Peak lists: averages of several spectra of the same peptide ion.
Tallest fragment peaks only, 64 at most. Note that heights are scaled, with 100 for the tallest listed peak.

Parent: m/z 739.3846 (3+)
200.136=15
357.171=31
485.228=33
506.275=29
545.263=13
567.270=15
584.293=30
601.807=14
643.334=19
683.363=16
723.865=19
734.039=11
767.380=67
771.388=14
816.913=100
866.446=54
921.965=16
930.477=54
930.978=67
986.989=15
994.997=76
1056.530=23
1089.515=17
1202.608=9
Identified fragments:
200.14,a2
357.17,b3
485.23,b4
506.28,y4
545.26,y9²⁺
567.27,b5-NH3
584.29,b5
601.81,y10²⁺
643.33,y5
683.36,b6
723.87,y12²⁺
767.38,y13²⁺
771.39,y6
816.91,y14²⁺
866.45,y15²⁺
921.97,y16-NH3²⁺
930.48,y16²⁺
930.98,y16²⁺ M+1
995.00,y17²⁺
1089.52,y9
1202.61,y10
Possible peptides:
* NLEQVVSMILNGFQHPHPR (confidence 99%)
Modified residues: none
Chemical formula: C98H154N30O27S
Share of listed intensity explained: 94%
Order not shown by the fragments: N1-L2, M8-I9, N11-F13, P16-R19

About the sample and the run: The biological source of the sample is Zea mays. How were the ions fragmented? By CID.